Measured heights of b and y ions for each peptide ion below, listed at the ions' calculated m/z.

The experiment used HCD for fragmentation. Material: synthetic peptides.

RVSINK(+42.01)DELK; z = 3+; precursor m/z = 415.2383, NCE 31
147.113 = 70 y1, 256.177 = 27 b2, 260.197 = 41 y2, 337.690 = 2 y5²⁺,
343.209 = 100 b3, 370.724 = 6 b6²⁺, 389.239 = 10 y3, 428.238 = 2 b7²⁺,
504.266 = 35 y4, 570.336 = 32 b5, 674.372 = 29 y5, 788.415 = 19 y6,
855.468 = 3 b7, 984.511 = 3 b8

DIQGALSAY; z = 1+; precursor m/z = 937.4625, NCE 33
182.081 = 10 y1, 229.118 = 19 b2, 253.118 = 9 y2, 340.150 = 9 y3,
357.177 = 50 b3, 414.198 = 75 b4, 453.234 = 3 y4, 485.235 = 100 b5,
581.293 = 3 y6, 598.320 = 13 b6, 685.352 = 6 b7

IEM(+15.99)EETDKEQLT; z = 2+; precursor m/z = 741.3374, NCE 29
120.066 = 32 y1, 233.150 = 88 y2, 243.134 = 100 b2, 361.208 = 12 y3,
390.169 = 65 b3, 519.212 = 32 b4, 546.756 = 12 y9²⁺, 561.237 = 33 b9²⁺,
618.346 = 20 y5, 620.274 = 24 y10²⁺, 625.266 = 78 b10²⁺, 648.255 = 33 b5,
681.808 = 21 b11²⁺, 733.373 = 25 y6, 749.302 = 13 b6, 834.420 = 55 y7,
864.329 = 20 b7, 963.463 = 38 y8, 992.424 = 12 b8, 1092.505 = 55 y9,
1121.467 = 51 b9, 1239.541 = 32 y10, 1249.525 = 82 b10, 1368.583 = 8 y11